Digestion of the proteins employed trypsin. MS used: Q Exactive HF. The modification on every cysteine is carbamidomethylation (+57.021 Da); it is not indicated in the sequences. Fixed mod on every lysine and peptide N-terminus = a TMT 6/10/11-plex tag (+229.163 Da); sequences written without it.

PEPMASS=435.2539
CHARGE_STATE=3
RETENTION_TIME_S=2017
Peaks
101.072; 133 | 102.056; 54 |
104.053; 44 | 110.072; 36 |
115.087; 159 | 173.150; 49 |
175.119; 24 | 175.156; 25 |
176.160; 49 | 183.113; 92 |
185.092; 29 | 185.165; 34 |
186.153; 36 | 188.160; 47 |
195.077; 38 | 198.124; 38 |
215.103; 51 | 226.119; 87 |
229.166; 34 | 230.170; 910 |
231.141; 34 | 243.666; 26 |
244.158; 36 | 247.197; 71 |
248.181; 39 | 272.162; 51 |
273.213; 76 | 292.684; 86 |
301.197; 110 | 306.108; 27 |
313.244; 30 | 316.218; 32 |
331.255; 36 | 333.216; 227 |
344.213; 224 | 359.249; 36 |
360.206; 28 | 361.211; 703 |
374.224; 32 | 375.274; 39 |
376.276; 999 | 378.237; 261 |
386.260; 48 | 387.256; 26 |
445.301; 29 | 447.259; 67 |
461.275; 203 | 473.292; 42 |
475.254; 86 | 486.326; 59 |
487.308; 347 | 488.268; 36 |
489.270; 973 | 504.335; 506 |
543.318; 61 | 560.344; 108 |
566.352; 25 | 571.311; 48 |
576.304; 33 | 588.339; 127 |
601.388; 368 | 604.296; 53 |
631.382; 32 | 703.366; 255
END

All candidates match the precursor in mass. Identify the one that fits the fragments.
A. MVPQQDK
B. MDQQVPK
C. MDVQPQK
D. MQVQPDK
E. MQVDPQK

E, namely MQVDPQK. Matched fragment ions of the b and y series: 2 for A, 3 for B, 6 for C, 4 for D and 8 for E.

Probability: 99%
Peaks accounted for: Q immonium at 101.072, M immonium at 104.053, int. PQ-CO at 198.124, int. VD at 215.103, int. PQ at 226.119, cleaved tag at 230.170, y2-NH3^2 at 244.158, y3-NH3^2 at 292.684, y3^2 at 301.197, a1 at 333.216, y1-NH3 at 359.249, b1 at 361.211, y1 at 376.276, a2 at 461.275, y2-H2O at 486.326, y2-NH3 at 487.308, b2 at 489.270, y2 at 504.335, a3 at 560.344, b3-NH3 at 571.311, b3 at 588.339, y3 at 601.388, b4 at 703.366